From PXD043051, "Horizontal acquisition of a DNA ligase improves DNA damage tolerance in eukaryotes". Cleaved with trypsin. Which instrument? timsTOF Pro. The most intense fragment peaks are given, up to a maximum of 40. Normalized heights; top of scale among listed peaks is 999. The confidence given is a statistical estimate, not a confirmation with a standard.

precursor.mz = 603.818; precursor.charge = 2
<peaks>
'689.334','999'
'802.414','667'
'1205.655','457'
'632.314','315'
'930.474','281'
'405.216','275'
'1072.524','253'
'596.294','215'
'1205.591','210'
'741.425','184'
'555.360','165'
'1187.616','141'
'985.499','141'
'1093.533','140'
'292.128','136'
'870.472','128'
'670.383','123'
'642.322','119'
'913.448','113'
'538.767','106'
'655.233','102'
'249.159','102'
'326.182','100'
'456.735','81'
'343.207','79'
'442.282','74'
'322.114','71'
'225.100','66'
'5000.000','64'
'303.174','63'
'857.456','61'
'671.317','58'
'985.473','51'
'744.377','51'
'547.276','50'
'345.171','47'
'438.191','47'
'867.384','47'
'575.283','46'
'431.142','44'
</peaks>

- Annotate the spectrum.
  303.174	y2
575.283	y5
632.314	y6
689.334	y7
345.171	y7 2+
802.414	y8
930.474	y9
1093.533	y10
547.276	y10 2+
405.216	b3
671.317	y7-H2O
913.448	y9-NH3
456.735	y9-H2O 2+
538.767	y10-NH3 2+
249.159	a2
292.128	internal-YQ

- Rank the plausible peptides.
  IYQIGGSNAQR (99%)

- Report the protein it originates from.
  Tetratricopeptide repeat protein 38 (EDS130_LOCUS14235, A0A814FNA1, Adineta ricciae), residues 402 to 412 (not unique: other genes encoding it, 9).

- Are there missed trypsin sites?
  The peptide contains none.